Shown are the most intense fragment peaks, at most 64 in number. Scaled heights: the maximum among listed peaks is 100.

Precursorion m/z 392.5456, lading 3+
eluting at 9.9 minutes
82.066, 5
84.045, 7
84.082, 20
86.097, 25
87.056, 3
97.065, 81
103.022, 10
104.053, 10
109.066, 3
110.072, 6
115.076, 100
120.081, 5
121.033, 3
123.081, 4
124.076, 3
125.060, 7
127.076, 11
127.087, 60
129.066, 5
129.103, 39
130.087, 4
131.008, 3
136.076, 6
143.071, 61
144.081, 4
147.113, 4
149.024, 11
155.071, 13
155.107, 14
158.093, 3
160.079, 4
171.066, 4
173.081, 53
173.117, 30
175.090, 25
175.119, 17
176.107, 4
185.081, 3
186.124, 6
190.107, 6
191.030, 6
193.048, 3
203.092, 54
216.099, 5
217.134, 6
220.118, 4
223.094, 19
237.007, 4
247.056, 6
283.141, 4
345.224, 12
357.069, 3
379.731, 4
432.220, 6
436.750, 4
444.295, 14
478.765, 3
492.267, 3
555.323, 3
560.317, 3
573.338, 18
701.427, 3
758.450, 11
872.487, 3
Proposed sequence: AMTNGKEVGLR
Posterior probability: 99%
Mods: none
Calculated mass: 1174.6128 Da
Intensity explained: 25%
Cleavages seen: 7 of 10
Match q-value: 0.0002
Protein match: Putative Nitrite oxidoreductase, membrane subunit (NITMOv2_3624, A0A0K2GGE5)
Position in protein: 91-101
Species: Nitrospira moscoviensis
Order not fixed by the main ion series: A1-T3, G9-L10
Matched peaks:
y1	175.119
y3	345.224
y3++	173.117
y4	444.295
y5	573.338
y6	701.427
y7	758.450
y7++	379.731
y8	872.487
y8++	436.750
y1-NH3	158.093
y5-H2O	555.323
y9-NH3++	478.765
a2	175.090
imm E-H2O	84.045
imm K-NH3	84.082
imm L/I	86.097
imm N	87.056
imm M	104.053

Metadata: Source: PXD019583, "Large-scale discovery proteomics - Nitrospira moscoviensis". The biological source of the sample is Nitrospira moscoviensis. Experimental condition: strain: M-1; genome: NZ_CP011801.1; material: cells; medium: NOB mineral salts medium with nitrite; setting: membrane bioreactor, steady state; extract: membrane protein fraction (DDM solubilised). Digested with trypsin. Tandem mass spectra were obtained on Q Exactive.